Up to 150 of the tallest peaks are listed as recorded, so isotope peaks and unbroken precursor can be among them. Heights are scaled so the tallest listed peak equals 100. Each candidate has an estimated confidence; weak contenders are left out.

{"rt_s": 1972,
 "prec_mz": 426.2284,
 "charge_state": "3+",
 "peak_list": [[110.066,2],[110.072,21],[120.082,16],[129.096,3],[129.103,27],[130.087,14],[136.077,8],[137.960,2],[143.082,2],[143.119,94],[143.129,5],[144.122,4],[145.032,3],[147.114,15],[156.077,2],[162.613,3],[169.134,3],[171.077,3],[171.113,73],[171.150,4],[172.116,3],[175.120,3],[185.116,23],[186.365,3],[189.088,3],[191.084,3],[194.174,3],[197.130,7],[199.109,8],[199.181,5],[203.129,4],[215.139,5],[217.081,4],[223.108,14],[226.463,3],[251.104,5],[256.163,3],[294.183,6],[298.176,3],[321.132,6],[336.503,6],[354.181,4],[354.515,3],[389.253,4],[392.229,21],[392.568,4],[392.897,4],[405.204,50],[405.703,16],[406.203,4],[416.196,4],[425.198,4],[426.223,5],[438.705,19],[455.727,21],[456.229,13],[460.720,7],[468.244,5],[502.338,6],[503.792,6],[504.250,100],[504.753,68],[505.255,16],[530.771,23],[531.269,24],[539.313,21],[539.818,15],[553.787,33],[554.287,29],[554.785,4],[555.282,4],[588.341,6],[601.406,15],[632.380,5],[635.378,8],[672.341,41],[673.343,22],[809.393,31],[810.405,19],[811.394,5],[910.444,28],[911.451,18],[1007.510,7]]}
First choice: AVVPTHGFSSFK
Confidence: 0.99
PTMs: none; Chemical formula: C60H89N15O16; Share of listed intensity explained: 69%; Species: Homo sapiens; Neutral mass: 1275.663 Da; Residues the ladder does not order: A1-V2, G7-F8
Fragment assignments:
110.07,imm(H)
120.08,imm(F)
129.10,y1-H2O+
130.09,y1-NH3+
143.12,a2+
144.12,a2+ iso1
147.11,y1+
169.13,int VP-CO
171.11,b2+
172.12,b2+ iso1
197.13,int VP
199.11,int PT
294.18,y2+
298.18,int VPT
336.50,y9+++
405.20,y7++
405.70,y7++ iso1
406.20,y7++ iso2
455.73,y8++
456.23,y8++ iso1
468.24,y4+
504.25,y9++
504.75,y9++ iso1
505.26,y9++ iso2
553.79,y10++
554.29,y10++ iso1
554.79,y10++ iso2
555.28,y10++ iso3
672.34,y6+
673.34,y6+ iso1
809.39,y7+
910.44,y8+
911.45,y8+ iso1
1007.51,y9+

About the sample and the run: The sample derives from Homo sapiens. Fragmentation technique: HCD.